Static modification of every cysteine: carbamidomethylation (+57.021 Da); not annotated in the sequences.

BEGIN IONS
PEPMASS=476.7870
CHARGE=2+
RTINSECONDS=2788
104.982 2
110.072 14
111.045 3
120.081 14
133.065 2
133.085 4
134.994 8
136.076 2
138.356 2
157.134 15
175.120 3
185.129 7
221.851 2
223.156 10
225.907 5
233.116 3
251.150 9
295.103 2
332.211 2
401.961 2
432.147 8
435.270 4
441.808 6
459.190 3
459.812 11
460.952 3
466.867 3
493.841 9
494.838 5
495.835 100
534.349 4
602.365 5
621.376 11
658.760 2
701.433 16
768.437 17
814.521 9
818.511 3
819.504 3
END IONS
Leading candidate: ALFSVFLR
Assignment confidence: almost certain, 99%
Mods: none | Formula: C47H73N11O10 | Calculated monoisotopic mass: 951.5542 Da | Mass error: +5.5 ppm | Backbone bonds with an ion: 5 of 7 | Observed mass: 951.559 Da | Residues the ladder does not order: A1-L2, F6-L7
Matched peaks: y6 at 768.44 | a2 at 157.13 | imm F at 120.08 | y5 at 621.38 | b2 at 185.13 | y4 at 534.35 | y3 at 435.27 | y1 at 175.12

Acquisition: SDS lysis with sonication, acetone precipitation, solubilisation in urea, RapiGest or deoxycholate, reduction and alkylation, trypsin digestion, C18 desalting, PTMScan acetyl-lysine immunoaffinity enrichment, LC-MS/MS on a Q Exactive HF. Digestion: trypsin. Peptides were fragmented with HCD and the spectra were recorded on Q Exactive HF.